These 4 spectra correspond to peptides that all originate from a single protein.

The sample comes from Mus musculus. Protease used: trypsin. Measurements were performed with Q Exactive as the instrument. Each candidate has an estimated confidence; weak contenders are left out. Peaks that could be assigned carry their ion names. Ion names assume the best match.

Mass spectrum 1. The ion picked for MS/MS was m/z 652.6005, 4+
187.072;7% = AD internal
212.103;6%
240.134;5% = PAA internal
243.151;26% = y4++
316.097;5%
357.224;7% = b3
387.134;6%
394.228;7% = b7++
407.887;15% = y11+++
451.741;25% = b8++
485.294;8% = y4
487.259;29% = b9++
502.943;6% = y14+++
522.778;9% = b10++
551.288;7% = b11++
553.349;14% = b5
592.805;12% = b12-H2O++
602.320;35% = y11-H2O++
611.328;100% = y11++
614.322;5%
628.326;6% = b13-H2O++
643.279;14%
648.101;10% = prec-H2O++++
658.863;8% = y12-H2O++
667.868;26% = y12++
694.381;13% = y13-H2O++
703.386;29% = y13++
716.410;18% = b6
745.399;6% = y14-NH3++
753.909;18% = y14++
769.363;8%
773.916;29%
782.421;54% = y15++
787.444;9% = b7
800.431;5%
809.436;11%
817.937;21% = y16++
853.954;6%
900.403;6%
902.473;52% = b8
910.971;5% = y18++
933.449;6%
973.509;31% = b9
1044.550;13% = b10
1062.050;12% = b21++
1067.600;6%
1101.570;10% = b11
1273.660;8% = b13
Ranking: {"SLRPVYADAAGTALPAARPEDGRPR": "99%"}

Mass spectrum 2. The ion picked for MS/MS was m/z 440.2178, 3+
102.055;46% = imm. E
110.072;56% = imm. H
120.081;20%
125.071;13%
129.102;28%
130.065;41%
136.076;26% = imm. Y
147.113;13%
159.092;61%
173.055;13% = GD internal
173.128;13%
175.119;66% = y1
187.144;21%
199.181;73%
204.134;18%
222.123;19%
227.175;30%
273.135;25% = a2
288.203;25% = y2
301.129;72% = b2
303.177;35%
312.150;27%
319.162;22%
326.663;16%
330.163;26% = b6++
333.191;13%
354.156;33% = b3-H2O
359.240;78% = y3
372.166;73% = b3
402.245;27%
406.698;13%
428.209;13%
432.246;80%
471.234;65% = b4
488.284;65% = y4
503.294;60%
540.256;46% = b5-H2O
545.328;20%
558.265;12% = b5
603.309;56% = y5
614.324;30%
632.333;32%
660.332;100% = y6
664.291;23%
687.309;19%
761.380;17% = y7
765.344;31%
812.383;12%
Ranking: {"HYAVSTGDEALR": "99%"}

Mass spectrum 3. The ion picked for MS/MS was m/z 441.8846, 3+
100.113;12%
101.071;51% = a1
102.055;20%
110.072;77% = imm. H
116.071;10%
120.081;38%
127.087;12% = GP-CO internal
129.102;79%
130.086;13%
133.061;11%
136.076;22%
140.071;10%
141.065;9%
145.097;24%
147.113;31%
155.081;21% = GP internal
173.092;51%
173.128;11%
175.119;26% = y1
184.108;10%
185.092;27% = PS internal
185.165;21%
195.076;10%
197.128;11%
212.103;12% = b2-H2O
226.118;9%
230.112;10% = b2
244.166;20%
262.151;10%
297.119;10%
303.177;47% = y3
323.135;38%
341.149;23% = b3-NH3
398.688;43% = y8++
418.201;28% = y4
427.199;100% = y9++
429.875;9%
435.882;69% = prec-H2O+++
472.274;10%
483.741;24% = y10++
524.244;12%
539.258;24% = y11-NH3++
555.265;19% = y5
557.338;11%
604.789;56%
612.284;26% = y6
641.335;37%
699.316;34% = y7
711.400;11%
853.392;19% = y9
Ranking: {"QTQLGPSGHDAGR": "99%"}

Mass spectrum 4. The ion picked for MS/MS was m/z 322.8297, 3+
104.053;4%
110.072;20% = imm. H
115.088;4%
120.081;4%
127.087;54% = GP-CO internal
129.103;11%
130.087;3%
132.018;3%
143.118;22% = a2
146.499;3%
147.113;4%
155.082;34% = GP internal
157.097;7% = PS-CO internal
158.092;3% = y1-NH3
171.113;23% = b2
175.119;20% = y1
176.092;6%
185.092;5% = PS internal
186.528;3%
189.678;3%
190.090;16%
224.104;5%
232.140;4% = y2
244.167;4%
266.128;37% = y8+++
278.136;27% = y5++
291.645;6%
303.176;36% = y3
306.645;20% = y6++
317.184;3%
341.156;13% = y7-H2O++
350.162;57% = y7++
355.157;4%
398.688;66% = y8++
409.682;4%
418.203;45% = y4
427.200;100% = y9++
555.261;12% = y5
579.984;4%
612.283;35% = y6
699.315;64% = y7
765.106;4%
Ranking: {"LGPSGHDAGR": "99%"}

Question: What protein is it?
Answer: BTB/POZ domain-containing protein 17 (Btbd17, Q9DB72).

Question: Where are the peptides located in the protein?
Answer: HYAVSTGDEALR (174-185), QTQLGPSGHDAGR (340-352), LGPSGHDAGR (343-352), SLRPVYADAAGTALPAARPEDGRPR (368-392).

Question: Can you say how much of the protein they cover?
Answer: Of the 478 residues in the protein, the peptides cover 50, or 10%.